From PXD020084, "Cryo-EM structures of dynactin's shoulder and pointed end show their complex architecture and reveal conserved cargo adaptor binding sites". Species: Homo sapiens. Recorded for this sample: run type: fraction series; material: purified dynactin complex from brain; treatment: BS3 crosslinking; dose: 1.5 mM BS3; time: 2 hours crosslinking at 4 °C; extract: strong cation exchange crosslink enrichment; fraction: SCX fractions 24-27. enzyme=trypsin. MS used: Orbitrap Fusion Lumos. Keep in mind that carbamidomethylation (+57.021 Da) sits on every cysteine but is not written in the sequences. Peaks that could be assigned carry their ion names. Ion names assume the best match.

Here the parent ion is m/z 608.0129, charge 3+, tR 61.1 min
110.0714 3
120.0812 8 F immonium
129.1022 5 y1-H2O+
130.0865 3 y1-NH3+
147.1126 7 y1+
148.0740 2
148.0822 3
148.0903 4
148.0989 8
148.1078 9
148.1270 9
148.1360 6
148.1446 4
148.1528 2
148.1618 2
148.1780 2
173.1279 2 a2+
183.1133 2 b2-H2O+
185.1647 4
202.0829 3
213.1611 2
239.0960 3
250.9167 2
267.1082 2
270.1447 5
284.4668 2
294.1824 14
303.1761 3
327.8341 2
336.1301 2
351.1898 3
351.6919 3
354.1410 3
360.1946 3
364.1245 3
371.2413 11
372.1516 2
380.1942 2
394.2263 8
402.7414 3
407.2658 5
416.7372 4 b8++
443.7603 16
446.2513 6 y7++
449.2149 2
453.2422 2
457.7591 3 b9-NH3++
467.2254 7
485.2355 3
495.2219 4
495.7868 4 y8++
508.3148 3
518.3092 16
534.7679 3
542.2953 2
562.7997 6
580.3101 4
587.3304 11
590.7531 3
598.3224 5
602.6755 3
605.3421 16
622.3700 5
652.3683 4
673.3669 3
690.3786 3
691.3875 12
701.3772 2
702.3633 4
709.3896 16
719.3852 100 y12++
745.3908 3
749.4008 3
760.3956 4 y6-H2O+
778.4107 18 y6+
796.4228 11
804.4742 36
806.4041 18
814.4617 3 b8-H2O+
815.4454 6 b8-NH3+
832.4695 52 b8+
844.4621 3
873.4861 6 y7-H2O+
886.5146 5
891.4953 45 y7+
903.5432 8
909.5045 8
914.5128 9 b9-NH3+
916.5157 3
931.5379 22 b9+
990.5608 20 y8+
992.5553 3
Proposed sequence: VTLADFKGVLQRPSYK, probability 85%
PTMs: none
Chemical formula: C84H136N22O23
Calculated mass: 1821.0149 Da
Precursor error: +1.1 ppm
Share of listed intensity explained: 45%
Protein's organism: Homo sapiens
Stretches of unproven order: V1-A4, D5-G8, Q11-Y15